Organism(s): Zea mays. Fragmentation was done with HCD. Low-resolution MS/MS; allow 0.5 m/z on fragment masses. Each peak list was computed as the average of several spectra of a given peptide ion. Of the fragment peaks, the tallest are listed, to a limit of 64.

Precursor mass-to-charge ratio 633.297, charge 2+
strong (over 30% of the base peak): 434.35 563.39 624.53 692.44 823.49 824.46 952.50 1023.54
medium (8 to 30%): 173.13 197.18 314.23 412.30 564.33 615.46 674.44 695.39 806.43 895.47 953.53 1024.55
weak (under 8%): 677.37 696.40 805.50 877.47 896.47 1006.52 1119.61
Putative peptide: ELAEMEEMRK
Match confidence: 99%
Also possible: none
Modifications: none
Molecular formula: C51H88N14O19S2
Theoretical neutral mass: 1264.5792 Da
Cleavages seen: 6 of 9
Residues whose order the peaks leave open: E1-L2, M8-K10
Annotation:
823.49 → y6
1023.54 → y8
692.44 → y5
952.50 → y7
624.53 → p-H2O 2+
824.46 → y6 M+1
563.39 → y4
434.35 → y3
1024.55 → y8 M+1
953.53 → y7 M+1
412.30 → y6 2+
806.43 → y6-NH3
314.23 → b3
674.44 → y5-H2O
805.50 → y6-H2O
1006.52 → y8-NH3